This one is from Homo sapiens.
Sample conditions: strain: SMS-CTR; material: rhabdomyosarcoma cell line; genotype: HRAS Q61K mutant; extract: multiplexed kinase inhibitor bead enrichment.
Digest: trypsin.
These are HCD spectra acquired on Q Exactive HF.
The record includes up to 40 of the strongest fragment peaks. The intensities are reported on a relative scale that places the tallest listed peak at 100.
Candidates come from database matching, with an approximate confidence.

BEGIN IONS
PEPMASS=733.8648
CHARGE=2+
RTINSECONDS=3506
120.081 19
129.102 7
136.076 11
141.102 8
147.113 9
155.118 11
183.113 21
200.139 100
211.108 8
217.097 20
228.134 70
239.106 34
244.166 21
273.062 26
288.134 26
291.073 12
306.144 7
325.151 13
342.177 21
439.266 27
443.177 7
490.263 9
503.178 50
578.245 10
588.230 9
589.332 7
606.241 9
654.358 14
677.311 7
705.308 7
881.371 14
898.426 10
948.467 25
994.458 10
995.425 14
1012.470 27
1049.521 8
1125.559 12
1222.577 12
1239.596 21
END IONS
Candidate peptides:
1. NLNLNDESQHGLL (very strong, 99%)
Theoretical neutral mass: 1465.7161 Da; Error: -0.7 ppm; Explained intensity: 46%; Bonds covered: 6 of 12; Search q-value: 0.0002; Protein match: Exportin-7 (XPO7, Q9UIA9); Species: Homo sapiens; Observed mass: 1465.715 Da; Termini: one end was not made by the enzyme
Labelled peaks: y4 (439.266), y6 (654.358), y8 (898.426), y9 (1012.470), y10 (1125.559), y11 (1239.596), b2 (228.134), b3 (342.177), y9-H2O (994.458), y11-NH3 (1222.577), b2-NH3 (211.108), b3-NH3 (325.151), a2 (200.139)